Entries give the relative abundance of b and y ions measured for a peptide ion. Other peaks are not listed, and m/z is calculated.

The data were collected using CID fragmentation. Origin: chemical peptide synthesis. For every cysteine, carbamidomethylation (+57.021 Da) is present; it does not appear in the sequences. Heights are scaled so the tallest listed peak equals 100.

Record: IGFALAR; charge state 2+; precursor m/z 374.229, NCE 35
(171.113, 40) = b2+
(175.119, 5) = y1+
(246.156, 18) = y2+
(289.176, 52) = y5++
(318.181, 31) = b3+
(359.240, 42) = y3+
(389.218, 15) = b4+
(430.277, 65) = y4+
(502.302, 9) = b5+
(573.340, 4) = b6+
(577.346, 100) = y5+
(634.367, 65) = y6+

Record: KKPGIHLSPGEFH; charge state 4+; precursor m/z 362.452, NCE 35
(129.102, 2) = b2++
(152.076, 1) = y2++
(156.077, 4) = y1+
(175.457, 1) = b5+++
(206.139, 1) = b4++
(216.598, 1) = y3++
(221.143, 1) = b6+++
(245.108, 1) = y4++
(257.197, 1) = b2+
(258.838, 1) = b7+++
(262.681, 1) = b5++
(287.848, 81) = b8+++
(293.635, 100) = y5++
(303.145, 10) = y2+
(308.484, 2) = y8+++
(320.199, 6) = b9+++
(331.211, 9) = b6++
(337.151, 5) = y6++
(339.206, 9) = b10+++
(346.179, 1) = y9+++
(354.250, 80) = b3+
(365.186, 1) = y10+++
(382.221, 4) = b11+++
(387.753, 12) = b7++
(393.693, 1) = y7++
(397.537, 1) = y11+++
(411.271, 1) = b4+
(431.243, 67) = b12+++
(431.269, 67) = b8++
(432.188, 48) = y3+
(440.235, 1) = y12+++
(462.222, 1) = y8++
(479.795, 1) = b9++
(489.209, 15) = y4+
(508.306, 7) = b10++
(524.355, 1) = b5+
(572.827, 2) = b11++
(586.262, 34) = y5+
(595.801, 1) = y11++
(646.362, 1) = b12++
(661.414, 1) = b6+
(673.294, 1) = y6+
(774.498, 1) = b7+
(786.378, 1) = y7+
(1036.521, 1) = y9+

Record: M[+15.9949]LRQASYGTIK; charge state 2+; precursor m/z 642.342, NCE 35
(260.197, 30) = y2+
(261.127, 9) = b2+
(291.168, 1) = y5++
(308.665, 2) = b5++
(334.684, 1) = y6++
(352.181, 2) = b6++
(361.245, 11) = y3+
(370.203, 1) = y7++
(417.228, 9) = b3+
(418.266, 23) = y4+
(433.713, 4) = b7++
(434.232, 3) = y8++
(462.224, 16) = b8++
(512.283, 26) = y9++
(512.748, 26) = b9++
(545.286, 8) = b4+
(568.825, 6) = y10++
(581.329, 35) = y5+
(616.324, 20) = b5+
(668.361, 17) = y6+
(703.356, 37) = b6+
(739.398, 11) = y7+
(866.419, 42) = b7+
(867.457, 27) = y8+
(923.440, 28) = b8+
(1023.558, 16) = y9+
(1024.488, 100) = b9+
(1136.642, 5) = y10+
(1137.572, 100) = b10+

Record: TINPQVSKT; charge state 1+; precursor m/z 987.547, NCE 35
(329.182, 4) = b3+
(335.193, 2) = y3+
(426.235, 4) = b4+
(434.261, 4) = y4+
(554.293, 10) = b5+
(562.320, 3) = y5+
(653.362, 61) = b6+
(659.372, 100) = y6+
(740.394, 31) = b7+
(773.415, 43) = y7+
(868.489, 22) = b8+
(886.499, 7) = y8+

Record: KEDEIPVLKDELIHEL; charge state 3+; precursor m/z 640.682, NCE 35
(187.090, 1) = b3++
(256.147, 1) = y4++
(258.145, 4) = b2+
(261.145, 3) = y2+
(308.153, 1) = b5++
(356.679, 8) = b6++
(373.172, 6) = b3+
(398.203, 36) = y3+
(434.724, 1) = y7++
(462.755, 1) = b8++
(498.772, 15) = y8++
(502.214, 6) = b4+
(511.287, 10) = y4+
(526.803, 2) = b9++
(555.314, 16) = y9++
(584.316, 18) = b10++
(604.848, 5) = y10++
(615.298, 45) = b5+
(624.372, 11) = y5+
(648.838, 4) = b11++
(653.374, 26) = y11++
(705.380, 5) = b12++
(709.916, 23) = y12++
(712.351, 10) = b6+
(753.414, 17) = y6+
(761.922, 47) = b13++
(774.438, 15) = y13++
(811.420, 33) = b7+
(830.451, 75) = b14++
(831.951, 42) = y14++
(868.441, 48) = y7+
(894.973, 6) = b15++
(896.472, 100) = y15++
(924.504, 43) = b8+
(996.536, 17) = y8+
(1052.599, 3) = b9+
(1109.620, 8) = y9+
(1167.626, 1) = b10+
(1208.688, 1) = y10+
(1296.668, 1) = b11+
(1305.741, 9) = y11+
(1409.752, 1) = b12+
(1418.825, 1) = y12+
(1522.836, 1) = b13+
(1547.868, 1) = y13+

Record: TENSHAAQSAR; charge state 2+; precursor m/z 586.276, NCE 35
(175.119, 6) = y1+
(231.098, 9) = b2+
(246.156, 3) = y2+
(285.119, 1) = b5++
(302.164, 1) = y6++
(333.188, 16) = y3+
(345.140, 59) = b3+
(356.156, 1) = b7++
(370.694, 40) = y7++
(414.210, 51) = y8++
(420.186, 2) = b8++
(432.173, 6) = b4+
(461.247, 25) = y4+
(463.702, 4) = b9++
(471.231, 88) = y9++
(499.220, 5) = b10++
(532.284, 74) = y5+
(535.752, 10) = y10++
(569.231, 39) = b5+
(603.321, 85) = y6+
(640.269, 34) = b6+
(711.306, 13) = b7+
(740.380, 49) = y7+
(827.412, 100) = y8+
(839.364, 13) = b8+
(926.396, 8) = b9+
(941.455, 24) = y9+
(997.433, 7) = b10+
(1070.497, 1) = y10+

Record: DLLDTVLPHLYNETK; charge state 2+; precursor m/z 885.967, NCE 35
(248.160, 1) = y2+
(342.202, 2) = b3+
(377.203, 1) = y3+
(452.730, 1) = y7++
(457.229, 7) = b4+
(491.246, 3) = y4+
(501.256, 2) = y8++
(557.798, 2) = y9++
(558.277, 3) = b5+
(559.316, 2) = b10++
(607.332, 1) = y10++
(654.309, 8) = y5+
(657.345, 15) = b6+
(715.370, 5) = y12++
(762.391, 73) = b13++
(767.393, 7) = y6+
(770.429, 16) = b7+
(771.912, 11) = y13++
(812.914, 3) = b14++
(828.454, 13) = y14++
(867.482, 25) = b8+
(904.452, 10) = y7+
(1001.505, 100) = y8+
(1004.541, 4) = b9+
(1114.589, 44) = y9+
(1117.625, 7) = b10+
(1213.658, 11) = y10+
(1280.688, 4) = b11+
(1314.705, 9) = y11+
(1394.731, 2) = b12+
(1429.732, 5) = y12+
(1523.774, 11) = b13+
(1542.816, 1) = y13+
(1624.822, 2) = b14+
(1655.900, 1) = y14+

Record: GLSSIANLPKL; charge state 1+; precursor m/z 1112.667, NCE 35
(345.177, 1) = b4+
(357.250, 20) = y3+
(458.261, 3) = b5+
(470.334, 17) = y4+
(529.298, 3) = b6+
(584.377, 23) = y5+
(643.341, 9) = b7+
(655.414, 32) = y6+
(756.425, 100) = b8+
(768.498, 10) = y7+
(853.478, 7) = b9+
(855.530, 11) = y8+
(942.562, 18) = y9+
(981.573, 19) = b10+
(1055.646, 1) = y10+

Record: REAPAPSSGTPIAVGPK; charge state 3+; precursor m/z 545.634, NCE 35
(179.098, 1) = b3++
(227.624, 3) = b4++
(236.150, 1) = y5++
(244.166, 4) = y2+
(263.143, 1) = b5++
(286.151, 2) = b2+
(301.187, 10) = y3+
(311.669, 8) = b6++
(341.218, 25) = y7++
(355.185, 13) = b7++
(357.188, 5) = b3+
(391.742, 6) = y8++
(398.701, 7) = b8++
(400.255, 6) = y4+
(420.253, 4) = y9++
(427.212, 5) = b9++
(454.241, 4) = b4+
(463.769, 3) = y10++
(471.293, 7) = y5+
(477.736, 77) = b10++
(507.285, 7) = y11++
(525.278, 100) = b5+
(526.262, 36) = b11++
(555.811, 21) = y12++
(582.804, 3) = b12++
(584.377, 5) = y6+
(591.330, 2) = y13++
(618.323, 10) = b13++
(622.331, 3) = b6+
(639.856, 5) = y14++
(667.857, 16) = b14++
(675.375, 4) = y15++
(681.429, 70) = y7+
(696.367, 15) = b15++
(709.363, 18) = b7+
(739.896, 6) = y16++
(744.894, 9) = b16++
(782.477, 44) = y8+
(796.395, 5) = b8+
(839.499, 10) = y9+
(853.416, 3) = b9+
(926.531, 4) = y10+
(954.464, 8) = b10+
(1013.563, 1) = y11+
(1051.517, 1) = b11+
(1110.615, 1) = y12+
(1164.601, 1) = b12+

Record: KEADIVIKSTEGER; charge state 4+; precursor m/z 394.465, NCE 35
(165.095, 1) = b3++
(175.119, 5) = y1+
(181.095, 3) = y3++
(222.608, 1) = b4++
(245.616, 1) = y4++
(258.145, 2) = b2+
(269.472, 1) = y7+++
(279.150, 3) = b5++
(296.140, 1) = y5++
(304.162, 2) = y2+
(307.166, 8) = y8+++
(328.684, 34) = b6++
(328.862, 34) = b9+++
(329.182, 34) = b3+
(339.656, 1) = y6++
(340.189, 34) = y9+++
(361.183, 22) = y3+
(377.884, 8) = y10+++
(385.226, 49) = b7++
(403.704, 8) = y7++
(405.559, 12) = b11+++
(416.226, 3) = y11+++
(424.566, 5) = b12+++
(439.905, 3) = y12+++
(444.209, 17) = b4+
(449.274, 3) = b8++
(460.246, 100) = y8++
(490.226, 4) = y4+
(509.780, 31) = y9++
(543.314, 6) = b10++
(557.293, 52) = b5+
(566.322, 2) = y10++
(591.273, 1) = y5+
(607.835, 7) = b11++
(636.346, 1) = b12++
(656.361, 5) = b6+
(659.354, 1) = y12++
(678.305, 2) = y6+
(769.445, 1) = b7+
(806.400, 1) = y7+
(897.540, 1) = b8+
(984.572, 1) = b9+